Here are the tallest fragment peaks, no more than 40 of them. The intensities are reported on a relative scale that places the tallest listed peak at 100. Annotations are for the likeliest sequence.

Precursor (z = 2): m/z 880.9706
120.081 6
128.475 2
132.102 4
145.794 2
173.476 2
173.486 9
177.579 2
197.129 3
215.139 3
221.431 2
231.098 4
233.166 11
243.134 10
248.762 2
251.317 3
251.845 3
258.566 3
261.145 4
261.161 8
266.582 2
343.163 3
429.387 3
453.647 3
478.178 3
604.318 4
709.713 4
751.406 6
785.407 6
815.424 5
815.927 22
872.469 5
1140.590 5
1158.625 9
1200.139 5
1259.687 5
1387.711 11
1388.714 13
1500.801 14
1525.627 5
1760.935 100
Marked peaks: y1+ +L 132.102 | y2+ +E 261.145 | y5+ +TEI 604.318 | y10+ 1158.625 | b2+ +FL 261.161 | b12+ 1387.711 | b13+ +I 1500.801 | b14++ +E 815.424 | y2-H2O+ 243.134 | b10-NH3+ 1140.590 | a2+ 233.166 | precursor+ 1760.935 | int. IDN 343.163 | immonium F 120.081 | b12+ 13C 1388.714
Putative peptide: FLIDNPSEKITEIEL
Estimated confidence: 90%
Precursor error: +1.3 ppm
Intensity explained: 65%
Bonds covered: 6 of 14
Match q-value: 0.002
Taxon: Homo sapiens

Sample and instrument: Organism(s): Homo sapiens. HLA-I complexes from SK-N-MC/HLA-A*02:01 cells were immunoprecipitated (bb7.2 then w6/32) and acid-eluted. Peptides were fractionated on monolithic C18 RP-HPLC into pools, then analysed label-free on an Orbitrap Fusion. Proteolytic digestion was not part of the sample preparation. The instrument in this experiment was Orbitrap Fusion.